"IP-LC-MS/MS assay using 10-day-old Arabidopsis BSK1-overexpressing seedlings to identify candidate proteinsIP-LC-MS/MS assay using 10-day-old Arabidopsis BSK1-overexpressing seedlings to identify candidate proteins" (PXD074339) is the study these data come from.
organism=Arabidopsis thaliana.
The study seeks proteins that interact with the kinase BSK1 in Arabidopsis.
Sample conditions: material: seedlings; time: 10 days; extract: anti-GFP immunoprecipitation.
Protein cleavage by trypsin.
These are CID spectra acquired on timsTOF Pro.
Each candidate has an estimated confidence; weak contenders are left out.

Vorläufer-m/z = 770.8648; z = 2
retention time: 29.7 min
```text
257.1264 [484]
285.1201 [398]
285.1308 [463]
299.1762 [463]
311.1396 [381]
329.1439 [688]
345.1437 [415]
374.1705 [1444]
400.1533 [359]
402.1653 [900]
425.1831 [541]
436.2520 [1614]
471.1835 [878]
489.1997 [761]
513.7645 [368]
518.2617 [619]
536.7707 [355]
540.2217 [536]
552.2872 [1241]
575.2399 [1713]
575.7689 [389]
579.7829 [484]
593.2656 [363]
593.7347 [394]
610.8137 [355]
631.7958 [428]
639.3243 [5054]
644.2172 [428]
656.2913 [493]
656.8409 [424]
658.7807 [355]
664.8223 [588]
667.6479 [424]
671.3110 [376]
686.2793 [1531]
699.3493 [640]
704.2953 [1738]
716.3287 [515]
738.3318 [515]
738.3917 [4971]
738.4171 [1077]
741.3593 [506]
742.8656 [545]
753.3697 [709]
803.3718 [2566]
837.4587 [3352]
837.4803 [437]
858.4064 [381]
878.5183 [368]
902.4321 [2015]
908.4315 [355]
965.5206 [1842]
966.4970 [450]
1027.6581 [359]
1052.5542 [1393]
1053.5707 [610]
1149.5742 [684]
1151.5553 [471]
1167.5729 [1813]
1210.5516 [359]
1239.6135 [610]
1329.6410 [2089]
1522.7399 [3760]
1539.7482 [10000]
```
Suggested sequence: SGSAADSQVVSDYVR
Assignment confidence: firm, 99%
Mods: none | Mass error: -1.0 ppm | Share of listed intensity explained: 47% | Bond coverage: 7 of 14
Fragment assignments:
ion	m/z
y5	639.32
y6	738.39
y7	837.46
b9	803.37
b10	902.43
y8	965.52
y10	1167.57
b8	704.30
b8-H2O	686.28
b5	374.17
y9	1052.55
y4	552.29
int. ADSQ	402.17
b6-H2O	471.18
b6	489.20
y10-H2O	1149.57
y9-NH3 2+	518.26
int. SAAD	345.14
b4-H2O	285.12
y11-H2O 2+	610.81